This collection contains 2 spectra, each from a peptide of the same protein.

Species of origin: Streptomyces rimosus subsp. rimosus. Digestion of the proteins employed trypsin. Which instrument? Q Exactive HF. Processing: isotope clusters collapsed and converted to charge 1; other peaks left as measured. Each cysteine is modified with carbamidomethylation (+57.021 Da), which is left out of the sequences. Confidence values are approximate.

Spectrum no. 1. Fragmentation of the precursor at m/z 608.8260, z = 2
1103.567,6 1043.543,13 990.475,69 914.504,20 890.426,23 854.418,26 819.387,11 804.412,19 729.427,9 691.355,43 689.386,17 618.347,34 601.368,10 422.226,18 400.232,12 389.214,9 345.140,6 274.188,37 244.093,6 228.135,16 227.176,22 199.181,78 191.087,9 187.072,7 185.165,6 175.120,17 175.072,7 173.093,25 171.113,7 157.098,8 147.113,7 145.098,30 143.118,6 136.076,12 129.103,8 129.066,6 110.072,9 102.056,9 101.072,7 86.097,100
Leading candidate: LLGEDAPVSTSK [99%]
Annotation:
- L/I immonium, 86.097
- E immonium, 102.056
- y1-H2O+, 129.103
- internal LG-CO, 143.118
- y1+, 147.113
- internal LG, 171.113
- internal GE, 187.072
- a2+, 199.181
- b2+, 227.176
- y4+, 422.226
- y6+, 618.347
- y7+, 689.386
- y8+, 804.412
- y10+, 990.475
- y11+, 1103.567

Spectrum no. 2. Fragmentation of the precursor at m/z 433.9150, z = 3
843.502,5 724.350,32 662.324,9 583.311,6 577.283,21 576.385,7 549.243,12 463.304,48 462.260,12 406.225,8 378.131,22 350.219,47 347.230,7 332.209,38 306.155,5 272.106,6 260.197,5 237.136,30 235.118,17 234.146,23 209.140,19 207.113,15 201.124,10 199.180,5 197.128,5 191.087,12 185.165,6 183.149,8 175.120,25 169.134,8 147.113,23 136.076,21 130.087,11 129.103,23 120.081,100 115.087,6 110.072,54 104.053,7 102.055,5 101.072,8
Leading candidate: HVLIIFDDLSK [99%]
Annotation:
- H immonium, 110.072
- F immonium, 120.081
- y1-H2O+, 129.103
- y1-NH3+, 130.087
- y1+, 147.113
- internal LS, 201.124
- a2+, 209.140
- y2+, 234.146
- b2+, 237.136
- b3-H2O+, 332.209
- y3+, 347.230
- b3+, 350.219
- internal FDD, 378.131
- y4+, 462.260
- b4+, 463.304
- b5+, 576.385
- y5+, 577.283
- y6+, 724.350

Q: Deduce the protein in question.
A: ATP synthase subunit alpha (atpA, A0ABY3Z0A8).

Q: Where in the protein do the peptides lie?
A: HVLIIFDDLSK (267-277), LLGEDAPVSTSK (519-530).

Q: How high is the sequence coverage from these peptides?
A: Together they cover 23 out of 530 residues (4%).